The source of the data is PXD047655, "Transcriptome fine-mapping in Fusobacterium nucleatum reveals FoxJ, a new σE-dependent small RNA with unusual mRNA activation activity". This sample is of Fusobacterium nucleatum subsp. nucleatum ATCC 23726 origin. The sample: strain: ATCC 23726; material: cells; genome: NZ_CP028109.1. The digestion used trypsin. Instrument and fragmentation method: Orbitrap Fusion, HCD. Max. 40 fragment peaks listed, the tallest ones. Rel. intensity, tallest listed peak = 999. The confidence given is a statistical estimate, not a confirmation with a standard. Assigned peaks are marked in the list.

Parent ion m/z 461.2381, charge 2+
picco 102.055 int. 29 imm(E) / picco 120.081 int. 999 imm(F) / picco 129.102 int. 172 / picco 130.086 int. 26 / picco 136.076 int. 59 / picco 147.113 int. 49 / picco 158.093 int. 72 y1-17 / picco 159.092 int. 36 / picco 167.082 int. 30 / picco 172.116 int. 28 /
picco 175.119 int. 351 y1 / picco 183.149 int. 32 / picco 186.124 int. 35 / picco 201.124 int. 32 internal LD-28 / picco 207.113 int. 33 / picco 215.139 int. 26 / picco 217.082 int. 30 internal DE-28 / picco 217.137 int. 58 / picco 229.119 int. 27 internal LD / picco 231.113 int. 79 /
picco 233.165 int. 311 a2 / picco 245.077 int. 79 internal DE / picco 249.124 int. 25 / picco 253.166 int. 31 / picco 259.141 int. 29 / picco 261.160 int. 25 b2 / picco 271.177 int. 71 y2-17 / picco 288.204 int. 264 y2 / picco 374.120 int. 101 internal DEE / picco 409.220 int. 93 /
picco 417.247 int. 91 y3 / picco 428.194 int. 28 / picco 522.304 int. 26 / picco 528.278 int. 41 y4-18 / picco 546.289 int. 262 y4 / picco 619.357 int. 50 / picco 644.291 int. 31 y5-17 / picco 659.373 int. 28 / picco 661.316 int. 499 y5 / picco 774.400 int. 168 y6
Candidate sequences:
1. FLDEEIR: secure
Mods: none | Calculated monoisotopic mass: 920.4603 Da | Precursor error: +1.4 ppm | Bonds covered: 6 of 6 | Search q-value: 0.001 | Taxon: Fusobacterium nucleatum | Precursor neutral mass: 920.462 Da | Order not fixed by the main ion series: none